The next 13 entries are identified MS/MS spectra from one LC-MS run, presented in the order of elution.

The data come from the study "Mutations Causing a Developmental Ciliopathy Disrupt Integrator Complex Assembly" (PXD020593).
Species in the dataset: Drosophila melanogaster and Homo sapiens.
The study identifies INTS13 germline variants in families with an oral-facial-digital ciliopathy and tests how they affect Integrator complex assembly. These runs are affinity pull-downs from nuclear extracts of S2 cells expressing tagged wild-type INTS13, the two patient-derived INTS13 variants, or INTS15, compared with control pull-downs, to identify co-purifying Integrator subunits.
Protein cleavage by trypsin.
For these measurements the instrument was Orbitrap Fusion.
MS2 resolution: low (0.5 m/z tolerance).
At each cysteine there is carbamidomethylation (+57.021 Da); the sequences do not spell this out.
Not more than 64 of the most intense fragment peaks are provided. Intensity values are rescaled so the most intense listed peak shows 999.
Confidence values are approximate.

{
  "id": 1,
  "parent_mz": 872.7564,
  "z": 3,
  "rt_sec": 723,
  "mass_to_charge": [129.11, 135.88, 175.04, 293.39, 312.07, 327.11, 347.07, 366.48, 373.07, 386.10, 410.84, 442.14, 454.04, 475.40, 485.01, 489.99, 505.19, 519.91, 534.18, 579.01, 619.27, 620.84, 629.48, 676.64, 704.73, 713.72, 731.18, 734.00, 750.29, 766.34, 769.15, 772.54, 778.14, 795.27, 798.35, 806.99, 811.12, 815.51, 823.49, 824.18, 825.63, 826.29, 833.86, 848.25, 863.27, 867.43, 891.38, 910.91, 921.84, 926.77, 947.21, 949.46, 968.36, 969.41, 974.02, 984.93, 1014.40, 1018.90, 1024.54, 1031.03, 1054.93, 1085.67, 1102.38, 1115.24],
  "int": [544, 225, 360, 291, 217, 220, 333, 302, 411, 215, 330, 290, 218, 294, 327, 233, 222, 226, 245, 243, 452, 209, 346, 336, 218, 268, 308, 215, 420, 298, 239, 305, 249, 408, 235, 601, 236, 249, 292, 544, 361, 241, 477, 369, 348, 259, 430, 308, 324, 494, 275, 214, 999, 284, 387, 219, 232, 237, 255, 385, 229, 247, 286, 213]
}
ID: KPAPSEASSIPSSTSSENQQQQATR
ID confidence: probable
Elemental formula: C105H174N34O44; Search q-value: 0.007; Observed mass: 2615.247 Da
Peak labels: 968.36 -> b10 or y18^2; 750.29 -> b8-H2O; 175.04 -> y1; 347.07 -> y3; 485.01 -> b10^2; 731.18 -> y6; 475.40 -> y4; 1102.38 -> y9

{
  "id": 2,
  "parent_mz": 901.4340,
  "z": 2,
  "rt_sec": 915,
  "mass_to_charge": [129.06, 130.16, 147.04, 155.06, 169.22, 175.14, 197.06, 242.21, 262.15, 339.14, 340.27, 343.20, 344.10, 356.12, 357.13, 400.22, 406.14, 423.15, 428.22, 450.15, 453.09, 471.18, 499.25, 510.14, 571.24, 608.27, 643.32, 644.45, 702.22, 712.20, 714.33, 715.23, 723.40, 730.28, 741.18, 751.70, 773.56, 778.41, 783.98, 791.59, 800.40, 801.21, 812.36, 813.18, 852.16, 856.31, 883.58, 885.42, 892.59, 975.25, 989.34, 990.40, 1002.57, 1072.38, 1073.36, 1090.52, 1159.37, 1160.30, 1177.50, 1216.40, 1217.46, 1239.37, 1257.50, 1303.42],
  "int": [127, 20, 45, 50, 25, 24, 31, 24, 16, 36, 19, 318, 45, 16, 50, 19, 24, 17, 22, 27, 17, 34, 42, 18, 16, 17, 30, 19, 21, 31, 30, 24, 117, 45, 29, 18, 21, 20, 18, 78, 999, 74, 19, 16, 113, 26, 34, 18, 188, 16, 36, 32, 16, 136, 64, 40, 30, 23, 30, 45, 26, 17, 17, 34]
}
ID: DSPGPGNSTSSATNSVPVK
ID confidence: confident
Elemental formula: C73H120N22O31; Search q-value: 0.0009; Taxon: Drosophila melanogaster; Observed mass: 1800.853 Da
Peak labels: 800.40 -> y17^2; 343.20 -> y3; 892.59 -> precursor-H2O^2; 1072.38 -> y11-H2O; 129.06 -> y1-H2O; 723.40 -> y15^2; 1073.36 -> y11-H2O isotope; 357.13 -> b4; 147.04 -> y1; 1090.52 -> y11; 339.14 -> b4-H2O; 989.34 -> y10; 712.20 -> b8; 714.33 -> y15-H2O^2; 643.32 -> y6; 1177.50 -> y12; 1159.37 -> b13; 175.14 -> a2; 1160.30 -> b13 isotope

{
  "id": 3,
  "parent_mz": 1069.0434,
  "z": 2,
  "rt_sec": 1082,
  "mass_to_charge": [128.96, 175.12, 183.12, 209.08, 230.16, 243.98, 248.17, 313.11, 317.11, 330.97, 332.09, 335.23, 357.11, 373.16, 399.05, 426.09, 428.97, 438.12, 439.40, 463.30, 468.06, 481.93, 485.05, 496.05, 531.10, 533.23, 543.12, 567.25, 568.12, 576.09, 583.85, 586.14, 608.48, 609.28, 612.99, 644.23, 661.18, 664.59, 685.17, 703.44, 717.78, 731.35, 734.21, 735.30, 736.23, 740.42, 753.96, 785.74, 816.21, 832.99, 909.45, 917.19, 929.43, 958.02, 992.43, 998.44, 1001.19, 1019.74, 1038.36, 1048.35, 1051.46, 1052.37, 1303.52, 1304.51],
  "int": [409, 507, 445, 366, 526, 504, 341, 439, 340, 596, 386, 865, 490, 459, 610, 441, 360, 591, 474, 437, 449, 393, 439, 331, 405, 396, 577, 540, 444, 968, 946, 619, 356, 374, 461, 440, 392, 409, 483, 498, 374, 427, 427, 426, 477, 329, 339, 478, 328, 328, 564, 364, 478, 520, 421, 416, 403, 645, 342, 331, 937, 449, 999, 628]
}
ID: VTATTQTMPTNQTSVIQSTK
ID confidence: probable
Elemental formula: C88H153N25O34S; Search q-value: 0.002; Observed mass: 2136.072 Da
Peak labels: 1303.52 -> y12; 576.09 -> y5; 335.23 -> y3; 1019.74 -> y19^2; 1304.51 -> y12 isotope; 243.98 -> a3; 703.44 -> b7; 373.16 -> b4; 183.12 -> b2-H2O; 463.30 -> y4; 717.78 -> y13^2; 248.17 -> y2

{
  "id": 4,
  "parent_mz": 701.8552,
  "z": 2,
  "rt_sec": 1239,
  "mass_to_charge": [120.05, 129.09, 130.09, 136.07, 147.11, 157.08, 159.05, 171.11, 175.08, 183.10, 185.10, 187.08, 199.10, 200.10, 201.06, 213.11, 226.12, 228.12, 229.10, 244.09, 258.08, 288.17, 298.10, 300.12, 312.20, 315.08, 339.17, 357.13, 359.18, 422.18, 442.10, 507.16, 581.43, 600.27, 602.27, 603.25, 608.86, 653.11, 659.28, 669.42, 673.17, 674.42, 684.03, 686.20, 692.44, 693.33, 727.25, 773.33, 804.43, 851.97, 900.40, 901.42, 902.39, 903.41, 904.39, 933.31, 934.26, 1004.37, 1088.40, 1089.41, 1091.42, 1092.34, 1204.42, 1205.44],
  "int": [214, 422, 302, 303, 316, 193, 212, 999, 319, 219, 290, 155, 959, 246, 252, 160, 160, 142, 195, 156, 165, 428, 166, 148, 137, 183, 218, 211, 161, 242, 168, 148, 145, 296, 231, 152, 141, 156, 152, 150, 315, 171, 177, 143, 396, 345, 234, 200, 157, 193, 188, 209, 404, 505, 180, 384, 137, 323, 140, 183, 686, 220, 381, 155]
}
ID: VVLSACSTYFQK
ID confidence: confident
Elemental formula: C63H99N15O19S; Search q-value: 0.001; Taxon: Drosophila melanogaster; Observed mass: 1401.696 Da
Peak labels: 171.11 -> a2; 199.10 -> b2; 1091.42 -> y9; 129.09 -> y1-H2O; 692.44 -> precursor-H2O^2; 933.31 -> y7; 1204.42 -> y10; 1004.37 -> y8; 147.11 -> y1; 136.07 -> immonium Y; 422.18 -> y3; 602.27 -> a6; 1092.34 -> y9 isotope; 120.05 -> immonium F; 773.33 -> y6; 258.08 -> y2-NH3; 1205.44 -> y10 isotope; 686.20 -> y5; 934.26 -> y7 isotope; 312.20 -> b3

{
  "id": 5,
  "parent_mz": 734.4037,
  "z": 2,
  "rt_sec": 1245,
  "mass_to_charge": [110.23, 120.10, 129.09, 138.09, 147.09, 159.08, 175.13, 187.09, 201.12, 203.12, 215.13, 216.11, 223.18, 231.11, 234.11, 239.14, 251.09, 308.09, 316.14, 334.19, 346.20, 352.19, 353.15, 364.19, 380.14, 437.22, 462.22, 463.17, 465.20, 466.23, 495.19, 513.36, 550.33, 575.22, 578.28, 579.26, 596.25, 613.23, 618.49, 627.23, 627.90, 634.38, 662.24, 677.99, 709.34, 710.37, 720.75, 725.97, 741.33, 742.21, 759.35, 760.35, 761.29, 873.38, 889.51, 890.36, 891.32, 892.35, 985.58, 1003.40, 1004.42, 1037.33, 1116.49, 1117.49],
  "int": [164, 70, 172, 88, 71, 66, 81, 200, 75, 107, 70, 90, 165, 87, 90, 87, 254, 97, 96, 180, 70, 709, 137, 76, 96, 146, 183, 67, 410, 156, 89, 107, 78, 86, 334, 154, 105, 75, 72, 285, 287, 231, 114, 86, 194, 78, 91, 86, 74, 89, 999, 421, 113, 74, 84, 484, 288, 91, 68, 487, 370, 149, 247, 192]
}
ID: LTHLLMPSLGGNSK
ID confidence: confident
Elemental formula: C64H110N18O19S; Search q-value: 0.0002; Taxon: Drosophila melanogaster; Observed mass: 1466.793 Da
Peak labels: 759.35 -> y8; 352.19 -> b3; 1003.40 -> y10; 890.36 -> y9; 760.35 -> y8 isotope; 465.20 -> b4; 1004.42 -> y10 isotope; 578.28 -> b5; 891.32 -> y9 isotope; 627.23 -> y12^2; 1116.49 -> y11; 187.09 -> a2; 709.34 -> b6; 1117.49 -> y11 isotope; 462.22 -> y5; 334.19 -> b3-H2O; 129.09 -> y1-H2O; 466.23 -> b4 isotope; 579.26 -> b5 isotope; 437.22 -> a4; 353.15 -> b3 isotope; 662.24 -> y7; 380.14 -> y8^2; 234.11 -> y2; 216.11 -> y2-H2O; 575.22 -> y6; 677.99 -> y13^2; 710.37 -> b6 isotope; 550.33 -> a5; 741.33 -> y8-H2O; 873.38 -> y9-NH3; 147.09 -> y1; 215.13 -> b2; 985.58 -> y10-H2O; 463.17 -> y5 isotope

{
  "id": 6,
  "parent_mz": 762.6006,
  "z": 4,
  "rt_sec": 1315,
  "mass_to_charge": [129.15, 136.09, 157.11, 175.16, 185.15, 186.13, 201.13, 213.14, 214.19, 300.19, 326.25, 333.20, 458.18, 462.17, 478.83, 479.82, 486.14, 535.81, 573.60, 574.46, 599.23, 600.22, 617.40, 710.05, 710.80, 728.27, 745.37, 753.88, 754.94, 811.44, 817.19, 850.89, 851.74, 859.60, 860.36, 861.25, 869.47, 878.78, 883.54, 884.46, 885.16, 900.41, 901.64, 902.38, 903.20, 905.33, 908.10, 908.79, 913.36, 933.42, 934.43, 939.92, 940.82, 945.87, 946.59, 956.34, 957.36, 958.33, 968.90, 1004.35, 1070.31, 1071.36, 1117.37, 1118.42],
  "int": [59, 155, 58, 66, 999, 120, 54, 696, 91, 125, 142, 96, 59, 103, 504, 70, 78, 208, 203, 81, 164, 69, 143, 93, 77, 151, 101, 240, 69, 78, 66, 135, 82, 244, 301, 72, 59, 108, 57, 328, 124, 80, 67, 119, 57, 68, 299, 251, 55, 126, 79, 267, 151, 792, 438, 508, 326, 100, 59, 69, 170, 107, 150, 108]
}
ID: LVLATTLREDGCPDSGEYNPMEHEGTR
ID confidence: confident
Elemental formula: C126H199N37O47S2; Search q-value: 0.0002; Taxon: Drosophila melanogaster; Observed mass: 3046.373 Da
Peak labels: 185.15 -> a2; 945.87 -> y25^3; 213.14 -> b2; 956.34 -> y8; 478.83 -> y8^2; 884.46 -> y23^3; 957.36 -> y8 isotope; 860.36 -> y15^2; 908.10 -> b17^2 or y24^3; 939.92 -> y16^2; 753.88 -> y13^2; 573.60 -> y15^3; 1070.31 -> y9; 599.23 -> y5 or b6; 136.09 -> immonium Y; 728.27 -> y6; 617.40 -> y10^2; 326.25 -> b3; 850.89 -> y22^3 or y15-H2O^2; 300.19 -> y5^2 or b6^2; 1071.36 -> y9 isotope; 462.17 -> y4; 333.20 -> y3; 817.19 -> y21^3; 175.16 -> y1; 157.11 -> y1-H2O

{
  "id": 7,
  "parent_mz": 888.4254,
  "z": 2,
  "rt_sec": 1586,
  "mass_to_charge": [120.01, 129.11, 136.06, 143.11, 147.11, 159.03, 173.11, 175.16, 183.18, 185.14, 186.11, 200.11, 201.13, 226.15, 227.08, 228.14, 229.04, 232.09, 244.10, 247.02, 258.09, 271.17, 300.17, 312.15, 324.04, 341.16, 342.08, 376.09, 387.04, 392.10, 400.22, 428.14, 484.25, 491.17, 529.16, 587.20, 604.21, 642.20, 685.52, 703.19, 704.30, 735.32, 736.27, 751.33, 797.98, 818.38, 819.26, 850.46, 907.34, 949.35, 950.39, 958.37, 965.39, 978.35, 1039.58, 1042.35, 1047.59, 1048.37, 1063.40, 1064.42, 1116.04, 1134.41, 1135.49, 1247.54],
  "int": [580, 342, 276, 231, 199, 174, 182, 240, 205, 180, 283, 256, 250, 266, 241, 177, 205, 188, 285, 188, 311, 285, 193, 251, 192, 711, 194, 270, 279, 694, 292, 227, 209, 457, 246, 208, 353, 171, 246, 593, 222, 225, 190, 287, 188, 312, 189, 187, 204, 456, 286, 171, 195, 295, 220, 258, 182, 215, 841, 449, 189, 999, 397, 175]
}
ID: AAQEELANMDVLVCGR
ID confidence: confident
Elemental formula: C72H122N22O26S2; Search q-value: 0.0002; Taxon: Drosophila melanogaster; Observed mass: 1774.836 Da
Peak labels: 1134.41 -> y10; 1063.40 -> y9; 392.10 -> y3; 703.19 -> y6; 491.17 -> y4; 949.35 -> y8; 1064.42 -> y9 isotope; 1135.49 -> y10 isotope; 604.21 -> y5; 818.38 -> y7; 400.22 -> b4; 950.39 -> y8 isotope; 271.17 -> b3; 529.16 -> b5; 175.16 -> y1; 143.11 -> b2; 704.30 -> y6 isotope; 587.20 -> y5-NH3; 819.26 -> y7 isotope; 232.09 -> y2; 1247.54 -> y11; 642.20 -> b6; 958.37 -> b9

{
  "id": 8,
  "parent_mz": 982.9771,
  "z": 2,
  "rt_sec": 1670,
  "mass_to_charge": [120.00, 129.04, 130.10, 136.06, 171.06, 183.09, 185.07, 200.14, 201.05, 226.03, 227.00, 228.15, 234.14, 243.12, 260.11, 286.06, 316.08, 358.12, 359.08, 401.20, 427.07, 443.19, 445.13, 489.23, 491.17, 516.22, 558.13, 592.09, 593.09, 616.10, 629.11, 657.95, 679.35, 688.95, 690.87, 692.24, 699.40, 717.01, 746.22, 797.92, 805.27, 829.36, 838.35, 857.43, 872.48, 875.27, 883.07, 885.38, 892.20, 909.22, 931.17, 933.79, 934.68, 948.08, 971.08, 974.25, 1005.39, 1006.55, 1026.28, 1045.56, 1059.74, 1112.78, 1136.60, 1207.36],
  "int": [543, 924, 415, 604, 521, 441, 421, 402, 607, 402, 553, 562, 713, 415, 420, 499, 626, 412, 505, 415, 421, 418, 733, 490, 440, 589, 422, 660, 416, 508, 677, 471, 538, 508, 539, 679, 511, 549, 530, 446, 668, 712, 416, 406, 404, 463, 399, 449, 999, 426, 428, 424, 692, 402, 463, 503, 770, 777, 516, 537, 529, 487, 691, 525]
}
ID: ISDLEAEAMLSNVTEQSK
ID confidence: confident
Elemental formula: C81H137N21O33S; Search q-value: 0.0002; Taxon: Drosophila melanogaster; Observed mass: 1963.940 Da
Peak labels: 892.20 -> y8; 1005.39 -> y9; 234.14 -> y2; 829.36 -> b8; 1136.60 -> y10; 629.11 -> b6; 805.27 -> y7; 592.09 -> y5; 316.08 -> b3; 201.05 -> b2; 1207.36 -> y11; 974.25 -> precursor-H2O^2; 491.17 -> y4; 558.13 -> b5; 883.07 -> y16^2

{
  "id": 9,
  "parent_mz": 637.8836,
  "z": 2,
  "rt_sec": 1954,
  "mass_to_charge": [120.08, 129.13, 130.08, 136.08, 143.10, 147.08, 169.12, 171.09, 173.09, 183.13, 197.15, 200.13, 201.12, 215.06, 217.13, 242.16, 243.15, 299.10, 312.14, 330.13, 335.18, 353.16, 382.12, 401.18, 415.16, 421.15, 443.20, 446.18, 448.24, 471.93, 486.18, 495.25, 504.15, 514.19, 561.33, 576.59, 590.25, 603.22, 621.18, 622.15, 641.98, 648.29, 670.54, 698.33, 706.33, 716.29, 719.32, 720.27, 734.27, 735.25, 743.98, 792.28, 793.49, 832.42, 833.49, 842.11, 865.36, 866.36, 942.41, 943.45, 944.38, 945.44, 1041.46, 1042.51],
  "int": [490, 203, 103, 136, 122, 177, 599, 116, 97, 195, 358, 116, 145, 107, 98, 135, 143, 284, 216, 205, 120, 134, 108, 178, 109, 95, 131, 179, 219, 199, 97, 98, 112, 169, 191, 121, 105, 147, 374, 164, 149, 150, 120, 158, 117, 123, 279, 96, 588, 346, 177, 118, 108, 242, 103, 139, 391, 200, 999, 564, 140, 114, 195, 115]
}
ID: LSEIIASLLTSK
ID confidence: confident
Elemental formula: C57H103N13O19; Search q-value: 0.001; Taxon: Drosophila melanogaster; Observed mass: 1273.753 Da
Peak labels: 719.32 -> y7; 832.42 -> y8; 448.24 -> y4; 312.14 -> b3-H2O; 330.13 -> b3; 129.13 -> y1-H2O; 183.13 -> b2-H2O; 561.33 -> y5; 147.08 -> y1; 648.29 -> y6; 201.12 -> b2; 443.20 -> b4; 335.18 -> y3; 415.16 -> a4; 833.49 -> y8 isotope; 217.13 -> y2-NH3; 173.09 -> a2; 720.27 -> y7 isotope

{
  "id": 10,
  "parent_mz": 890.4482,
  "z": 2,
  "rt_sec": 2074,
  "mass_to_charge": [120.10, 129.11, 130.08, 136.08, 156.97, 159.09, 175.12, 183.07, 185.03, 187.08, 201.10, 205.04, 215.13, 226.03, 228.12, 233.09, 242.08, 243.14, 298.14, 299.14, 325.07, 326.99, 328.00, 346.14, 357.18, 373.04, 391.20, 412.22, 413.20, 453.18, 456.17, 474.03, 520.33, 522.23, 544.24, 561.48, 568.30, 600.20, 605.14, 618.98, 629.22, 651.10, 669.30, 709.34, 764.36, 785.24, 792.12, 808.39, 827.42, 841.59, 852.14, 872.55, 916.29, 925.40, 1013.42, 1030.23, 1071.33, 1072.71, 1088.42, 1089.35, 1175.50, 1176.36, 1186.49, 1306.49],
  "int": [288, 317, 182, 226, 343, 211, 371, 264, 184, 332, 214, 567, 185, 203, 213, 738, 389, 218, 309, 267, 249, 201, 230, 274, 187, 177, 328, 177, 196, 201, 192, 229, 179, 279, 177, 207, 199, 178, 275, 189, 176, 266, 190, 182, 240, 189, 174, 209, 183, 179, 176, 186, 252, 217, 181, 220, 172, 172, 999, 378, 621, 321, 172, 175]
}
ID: TMLQMSPQVLEMMIK
ID confidence: confident
Elemental formula: C76H134N18O22S4; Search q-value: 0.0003; Observed mass: 1778.882 Da
Peak labels: 1088.42 -> y9; 233.09 -> b2; 1175.50 -> y10; 205.04 -> a2; 242.08 -> y2-H2O; 1089.35 -> y9 isotope; 391.20 -> y3; 1176.36 -> y10 isotope; 129.11 -> y1-H2O; 522.23 -> y4; 605.14 -> b5; 346.14 -> b3; 651.10 -> y5; 764.36 -> y6; 328.00 -> b3-H2O; 474.03 -> b4; 456.17 -> b4-H2O; 215.13 -> b2-H2O; 1306.49 -> y11

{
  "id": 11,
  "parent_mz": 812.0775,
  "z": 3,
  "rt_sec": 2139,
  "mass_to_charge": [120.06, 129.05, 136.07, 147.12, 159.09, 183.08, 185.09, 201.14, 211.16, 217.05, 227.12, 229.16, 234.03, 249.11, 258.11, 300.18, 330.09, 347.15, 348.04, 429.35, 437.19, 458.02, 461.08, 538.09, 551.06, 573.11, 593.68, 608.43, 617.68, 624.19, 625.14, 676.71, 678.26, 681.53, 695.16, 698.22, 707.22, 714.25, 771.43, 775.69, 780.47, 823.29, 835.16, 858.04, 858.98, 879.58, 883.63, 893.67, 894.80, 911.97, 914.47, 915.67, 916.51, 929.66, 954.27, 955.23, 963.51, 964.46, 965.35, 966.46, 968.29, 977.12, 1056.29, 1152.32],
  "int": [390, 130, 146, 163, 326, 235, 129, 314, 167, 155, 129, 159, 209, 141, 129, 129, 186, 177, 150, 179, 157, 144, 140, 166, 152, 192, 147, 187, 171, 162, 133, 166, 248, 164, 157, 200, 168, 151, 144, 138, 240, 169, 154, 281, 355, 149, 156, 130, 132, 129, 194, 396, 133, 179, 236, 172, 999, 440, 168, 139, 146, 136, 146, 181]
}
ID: MSELDALNTVLSETAEFHVVTK
ID confidence: probable
Elemental formula: C106H172N26O37S; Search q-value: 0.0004; Taxon: Drosophila melanogaster; Observed mass: 2433.211 Da
Peak labels: 120.06 -> immonium F; 201.14 -> b2-H2O; 330.09 -> b3-H2O or y3-NH3; 1152.32 -> y21^2; 347.15 -> y3; 147.12 -> y1; 624.19 -> y11^2; 461.08 -> b4; 894.80 -> y16^2; 129.05 -> y1-H2O

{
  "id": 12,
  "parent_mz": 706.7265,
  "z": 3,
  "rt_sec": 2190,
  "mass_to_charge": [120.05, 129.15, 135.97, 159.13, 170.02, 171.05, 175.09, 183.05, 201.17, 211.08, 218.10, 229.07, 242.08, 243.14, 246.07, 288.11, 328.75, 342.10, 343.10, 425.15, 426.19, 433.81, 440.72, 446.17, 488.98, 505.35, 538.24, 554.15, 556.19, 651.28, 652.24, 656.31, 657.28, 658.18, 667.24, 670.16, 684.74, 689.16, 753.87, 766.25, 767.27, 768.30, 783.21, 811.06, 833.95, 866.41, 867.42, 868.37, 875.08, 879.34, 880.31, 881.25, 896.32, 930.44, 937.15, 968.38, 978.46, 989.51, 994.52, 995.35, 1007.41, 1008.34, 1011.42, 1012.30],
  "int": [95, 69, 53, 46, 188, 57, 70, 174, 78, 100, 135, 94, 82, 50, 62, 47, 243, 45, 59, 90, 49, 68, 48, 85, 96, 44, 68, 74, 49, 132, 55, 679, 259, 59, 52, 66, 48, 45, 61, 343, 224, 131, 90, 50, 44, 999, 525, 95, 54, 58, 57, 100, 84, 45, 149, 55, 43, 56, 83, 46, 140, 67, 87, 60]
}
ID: NMPPTELLDLQPLPISALR
ID confidence: confident
Elemental formula: C95H160N24O28S; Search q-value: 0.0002; Taxon: Drosophila melanogaster; Observed mass: 2117.158 Da
Peak labels: 866.41 -> y8; 656.31 -> y6; 867.42 -> y8 isotope; 766.25 -> b7-NH3; 657.28 -> y6 isotope; 328.75 -> y6^2; 937.15 -> y17^2; 783.21 -> b7; 1011.42 -> b9; 446.17 -> y4; 896.32 -> b8; 994.52 -> y9; 175.09 -> y1; 433.81 -> y8^2; 670.16 -> b6; 246.07 -> b2; 1012.30 -> b9 isotope; 343.10 -> b3; 288.11 -> y2; 995.35 -> y9 isotope; 342.10 -> y3-NH3

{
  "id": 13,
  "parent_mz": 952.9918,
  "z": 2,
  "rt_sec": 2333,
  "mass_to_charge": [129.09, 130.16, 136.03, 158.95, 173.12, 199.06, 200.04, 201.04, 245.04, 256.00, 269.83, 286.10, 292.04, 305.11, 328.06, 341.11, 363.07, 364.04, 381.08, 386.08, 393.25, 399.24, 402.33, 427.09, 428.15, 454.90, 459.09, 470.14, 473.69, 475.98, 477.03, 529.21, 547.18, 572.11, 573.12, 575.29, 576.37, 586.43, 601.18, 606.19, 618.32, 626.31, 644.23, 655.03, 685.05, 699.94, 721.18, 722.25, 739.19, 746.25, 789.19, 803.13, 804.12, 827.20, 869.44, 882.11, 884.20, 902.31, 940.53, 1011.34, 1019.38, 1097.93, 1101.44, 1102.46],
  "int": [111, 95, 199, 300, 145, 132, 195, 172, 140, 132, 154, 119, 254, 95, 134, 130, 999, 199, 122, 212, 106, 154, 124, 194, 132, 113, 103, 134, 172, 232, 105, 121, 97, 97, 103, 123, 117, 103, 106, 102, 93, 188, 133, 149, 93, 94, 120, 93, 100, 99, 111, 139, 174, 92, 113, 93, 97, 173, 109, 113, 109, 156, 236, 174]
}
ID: YQALPTEVAQWAQSSLI
ID confidence: confident
Elemental formula: C87H133N21O27; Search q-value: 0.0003; Taxon: Drosophila melanogaster; Observed mass: 1903.969 Da
Peak labels: 363.07 -> b3; 158.95 -> immonium W; 292.04 -> b2; 1101.44 -> b10; 475.98 -> b4; 364.04 -> b3 isotope; 1102.46 -> y10; 902.31 -> b8; 245.04 -> y2; 803.13 -> b7; 529.21 -> y5-H2O; 601.18 -> y6-NH3; 573.12 -> b5; 459.09 -> b4-NH3; 547.18 -> y5; 618.32 -> y6